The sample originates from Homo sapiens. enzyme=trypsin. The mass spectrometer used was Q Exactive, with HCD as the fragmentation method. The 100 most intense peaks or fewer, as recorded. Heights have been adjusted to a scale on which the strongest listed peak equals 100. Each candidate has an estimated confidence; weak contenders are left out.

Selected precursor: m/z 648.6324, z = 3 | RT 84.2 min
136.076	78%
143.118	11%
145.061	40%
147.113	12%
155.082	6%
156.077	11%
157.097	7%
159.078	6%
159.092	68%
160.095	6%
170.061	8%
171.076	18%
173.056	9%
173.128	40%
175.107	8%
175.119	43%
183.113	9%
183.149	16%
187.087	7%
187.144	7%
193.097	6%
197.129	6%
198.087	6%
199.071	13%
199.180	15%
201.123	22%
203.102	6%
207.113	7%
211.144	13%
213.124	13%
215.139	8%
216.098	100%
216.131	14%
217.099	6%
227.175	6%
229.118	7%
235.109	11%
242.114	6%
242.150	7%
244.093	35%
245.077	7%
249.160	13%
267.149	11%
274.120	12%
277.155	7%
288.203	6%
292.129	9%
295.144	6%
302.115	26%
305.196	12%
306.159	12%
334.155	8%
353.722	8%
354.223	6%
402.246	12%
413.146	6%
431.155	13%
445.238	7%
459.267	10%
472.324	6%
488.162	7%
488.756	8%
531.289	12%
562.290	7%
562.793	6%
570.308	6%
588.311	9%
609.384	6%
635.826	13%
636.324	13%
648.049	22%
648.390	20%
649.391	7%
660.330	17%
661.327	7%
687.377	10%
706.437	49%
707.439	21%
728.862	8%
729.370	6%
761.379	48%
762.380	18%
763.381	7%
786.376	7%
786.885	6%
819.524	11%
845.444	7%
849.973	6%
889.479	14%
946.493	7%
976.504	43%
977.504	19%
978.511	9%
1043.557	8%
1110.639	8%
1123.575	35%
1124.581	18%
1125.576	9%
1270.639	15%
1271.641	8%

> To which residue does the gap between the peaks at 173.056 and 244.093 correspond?
The step is 71.037; alanine (A) has residue mass 71.037 and matches it.

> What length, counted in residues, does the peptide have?
The peptide is 15 residues long.

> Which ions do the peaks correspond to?
175.119	y1
402.246	y3
531.289	y4
660.330	y5
761.379	y6
889.479	y7
445.238	y7^2+
976.504	y8
488.756	y8^2+
1123.575	y9
562.290	y9^2+
1270.639	y10
635.826	y10^2+
728.862	y11^2+
786.376	y12^2+
173.056	b1
244.093	b2
488.162	b4
145.061	a1
216.098	a2
207.113	internal-FS-28
235.109	internal-FS
245.077	internal-ED
267.149	internal-FF-28
274.120	internal-DW-28
295.144	internal-FF
302.115	internal-DW
306.159	internal-WF-28
334.155	internal-WF
413.146	internal-EDW-18
431.155	internal-EDW
159.092	imm(W)
160.095	imm(W) isotope
217.099	a2 isotope
562.793	y9^2+ isotope
636.324	y10^2+ isotope
762.380	y6 isotope
763.381	y6 2nd isotope
786.885	y12^2+ isotope
977.504	y8 isotope
978.511	y8 2nd isotope
1124.581	y9 isotope
1125.576	y9 2nd isotope
1271.641	y10 isotope

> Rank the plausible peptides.
[+57.0215]-DAEDWFFSKTEELNR, 0.85

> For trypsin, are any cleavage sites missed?
It contains 1, located after K9.

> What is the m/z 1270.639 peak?
m/z 1270.639: y10, the last 10 residues (FFSKTEELNR), charge 1+.

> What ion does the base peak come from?
m/z 216.098 is identified as a2, representing the first 2 residues (DA), charge 1+, minus CO.

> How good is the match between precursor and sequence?
The deviation from the calculated m/z of 648.6305 is +2.9 ppm.